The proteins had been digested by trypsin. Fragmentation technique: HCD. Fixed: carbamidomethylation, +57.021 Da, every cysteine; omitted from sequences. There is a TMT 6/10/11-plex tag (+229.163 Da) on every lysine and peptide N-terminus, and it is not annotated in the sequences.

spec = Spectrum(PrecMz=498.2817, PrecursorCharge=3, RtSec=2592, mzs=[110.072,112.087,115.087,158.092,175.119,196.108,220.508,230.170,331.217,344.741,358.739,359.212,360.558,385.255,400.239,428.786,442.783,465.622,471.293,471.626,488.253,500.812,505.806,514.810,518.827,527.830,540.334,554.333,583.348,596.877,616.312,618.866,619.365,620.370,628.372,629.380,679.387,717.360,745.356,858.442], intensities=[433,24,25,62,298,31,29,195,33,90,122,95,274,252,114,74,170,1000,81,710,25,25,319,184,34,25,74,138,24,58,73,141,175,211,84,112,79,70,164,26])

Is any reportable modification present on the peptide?
Yes. Present: phosphorylation on S6.

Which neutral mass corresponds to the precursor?
A neutral mass of 1491.823 Da follows from (m/z − 1.00728) × 3.

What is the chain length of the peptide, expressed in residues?
9 residues in total.

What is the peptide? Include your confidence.
EKPAGS[Phospho]PIR
Conf.: 0.99
Also possible: n/a

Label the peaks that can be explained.
y1 175.119, y3 385.255, b1 359.212, b2(2+) 358.739, b4(2+) 442.783, b5(2+) 471.293, y1-17 158.092, y7-98 679.387, y8-98(2+) 518.827, b6-98(2+) 505.806, b7-98(2+) 554.333, a1 331.217, precursor-98(3+) 465.622, R-17 immonium 112.087, intact tag 230.170

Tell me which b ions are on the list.
b1, b2, b4 and b5.

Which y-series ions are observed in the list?
y1 and y3.

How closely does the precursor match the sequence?
Calc. m/z 498.2812, error +1.1 ppm.